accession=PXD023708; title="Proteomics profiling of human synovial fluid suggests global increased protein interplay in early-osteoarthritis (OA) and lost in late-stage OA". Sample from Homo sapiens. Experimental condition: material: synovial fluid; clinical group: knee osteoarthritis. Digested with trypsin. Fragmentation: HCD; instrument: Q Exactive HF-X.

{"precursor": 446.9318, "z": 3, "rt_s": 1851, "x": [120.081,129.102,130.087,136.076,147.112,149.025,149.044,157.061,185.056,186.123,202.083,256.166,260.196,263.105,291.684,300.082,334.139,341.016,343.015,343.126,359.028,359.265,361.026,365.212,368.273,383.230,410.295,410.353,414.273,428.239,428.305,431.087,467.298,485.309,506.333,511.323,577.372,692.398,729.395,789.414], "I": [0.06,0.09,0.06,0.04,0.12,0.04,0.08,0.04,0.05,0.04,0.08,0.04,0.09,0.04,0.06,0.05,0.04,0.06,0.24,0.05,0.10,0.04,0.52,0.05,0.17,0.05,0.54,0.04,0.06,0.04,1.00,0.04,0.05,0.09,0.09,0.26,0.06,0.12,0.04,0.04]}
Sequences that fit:
- LK[Carbamidomethyl]SVPM[Oxidation]VPPGIK (low, 55%)
- [Carbamidomethyl]-LKSVPM[Oxidation]VPPGIK (very low, 20%)
Ion assignments, taking the likeliest candidate:
y5+: 511.32
y1+: 147.11
y1-H2O+: 129.10
y2+: 260.20
b4+: 485.31
b5++: 291.68
y1-NH3+: 130.09
y4+: 414.27
b4-H2O+: 467.30
y5++: 256.17
b6+: 729.40